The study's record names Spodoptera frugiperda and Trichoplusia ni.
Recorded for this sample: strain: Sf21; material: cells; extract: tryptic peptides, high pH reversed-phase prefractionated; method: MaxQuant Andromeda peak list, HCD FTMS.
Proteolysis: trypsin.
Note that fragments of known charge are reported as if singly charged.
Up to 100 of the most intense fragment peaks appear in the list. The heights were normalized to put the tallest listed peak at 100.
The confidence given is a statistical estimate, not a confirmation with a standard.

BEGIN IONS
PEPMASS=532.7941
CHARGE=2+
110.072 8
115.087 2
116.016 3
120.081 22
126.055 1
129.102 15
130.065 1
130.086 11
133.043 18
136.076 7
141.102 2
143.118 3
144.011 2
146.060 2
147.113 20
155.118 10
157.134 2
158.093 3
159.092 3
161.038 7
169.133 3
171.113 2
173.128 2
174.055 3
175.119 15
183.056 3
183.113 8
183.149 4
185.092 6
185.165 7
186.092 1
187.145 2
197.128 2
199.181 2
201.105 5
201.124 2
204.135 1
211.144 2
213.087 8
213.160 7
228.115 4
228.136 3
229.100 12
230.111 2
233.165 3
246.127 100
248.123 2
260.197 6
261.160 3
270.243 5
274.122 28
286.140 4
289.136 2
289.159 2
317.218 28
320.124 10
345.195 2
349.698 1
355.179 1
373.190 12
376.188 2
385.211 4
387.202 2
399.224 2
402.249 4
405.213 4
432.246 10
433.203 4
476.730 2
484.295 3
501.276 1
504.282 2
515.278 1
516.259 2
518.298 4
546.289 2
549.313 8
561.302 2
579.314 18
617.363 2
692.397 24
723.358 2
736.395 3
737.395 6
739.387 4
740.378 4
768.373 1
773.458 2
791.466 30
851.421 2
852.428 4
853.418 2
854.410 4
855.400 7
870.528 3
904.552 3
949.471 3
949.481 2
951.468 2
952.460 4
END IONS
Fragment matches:
a2: 246.127
y7: 791.466
y3: 317.218
b2: 274.122
y6: 692.397
imm(F): 120.081
y1: 147.113
a1: 133.043
y5: 579.314
y1-18: 129.102
b3: 373.190
y1-17: 130.086
int. FDG: 320.124
y4: 432.246
int. LV-28: 185.165
int. LV: 213.160
y2: 260.197
int. DGL: 286.140
int. LF-28: 233.165
int. GL-28: 143.118
int. LF: 261.160
y8: 904.552
a3: 345.195
int. LFD: 376.188
int. GL: 171.113
y7-18: 773.458
y5-18: 561.302
b3-18: 355.179
Peptide matches:
1. C(cam)LVLFDGLK - secure
PTMs: carbamidomethylation on C1
Precursor mass error: +0.0 ppm
Matched intensity: 60%
Cleavages seen: 8 of 8
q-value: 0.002
Measured neutral mass: 1063.574 Da
Residues whose order the peaks leave open: none